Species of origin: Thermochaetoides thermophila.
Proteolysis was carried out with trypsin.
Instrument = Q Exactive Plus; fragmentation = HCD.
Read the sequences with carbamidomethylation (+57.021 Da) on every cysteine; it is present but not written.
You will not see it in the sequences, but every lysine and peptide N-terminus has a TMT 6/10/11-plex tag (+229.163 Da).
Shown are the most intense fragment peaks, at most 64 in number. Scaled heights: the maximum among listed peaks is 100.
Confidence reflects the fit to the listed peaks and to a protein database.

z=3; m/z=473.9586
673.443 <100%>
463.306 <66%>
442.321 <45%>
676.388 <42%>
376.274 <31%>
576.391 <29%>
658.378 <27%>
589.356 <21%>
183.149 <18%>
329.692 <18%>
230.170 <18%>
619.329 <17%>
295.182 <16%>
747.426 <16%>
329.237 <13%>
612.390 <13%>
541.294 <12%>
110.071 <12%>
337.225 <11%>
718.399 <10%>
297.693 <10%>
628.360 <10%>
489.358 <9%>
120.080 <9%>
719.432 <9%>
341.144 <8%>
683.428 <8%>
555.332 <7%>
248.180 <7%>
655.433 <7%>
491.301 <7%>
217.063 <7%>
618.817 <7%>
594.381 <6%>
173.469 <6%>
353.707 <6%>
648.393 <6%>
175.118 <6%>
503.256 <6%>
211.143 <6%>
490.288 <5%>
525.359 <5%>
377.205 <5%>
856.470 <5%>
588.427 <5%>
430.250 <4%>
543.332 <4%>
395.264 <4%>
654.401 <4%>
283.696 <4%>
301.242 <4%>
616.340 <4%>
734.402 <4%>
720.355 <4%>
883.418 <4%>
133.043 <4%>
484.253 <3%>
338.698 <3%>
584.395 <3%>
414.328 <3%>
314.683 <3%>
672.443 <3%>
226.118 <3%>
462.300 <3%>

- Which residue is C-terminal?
  That is lysine (K).

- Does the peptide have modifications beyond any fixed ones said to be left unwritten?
  Yes: oxidation on M3.

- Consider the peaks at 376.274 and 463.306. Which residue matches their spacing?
  The interval measures 87.032 and matches serine (S), residue mass 87.032.

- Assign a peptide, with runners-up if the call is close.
  VIM(ox)SAPLSK [99%]

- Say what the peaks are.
  PL-CO internal 183.149, PL internal 211.143, cleaved tag 230.170, a1 301.242, b1 329.237, y4²⁺ 337.225, y1 376.274, a2 414.328, b2 442.321, y2 463.306, b3-CH4SO 525.359, y3 576.391, b3 589.356, b4-CH4SO 612.390, a4 648.393, y4-H2O 655.433, b4-H2O 658.378, y4 673.443, b4 676.388, b5-CH4SO 683.428, a5 719.432, b5 747.426

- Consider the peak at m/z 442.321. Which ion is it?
  mz=442.321; ion=b2; description=the first 2 residues (VI), charge 1+

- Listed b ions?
  b1, b2, b3, b4 and b5.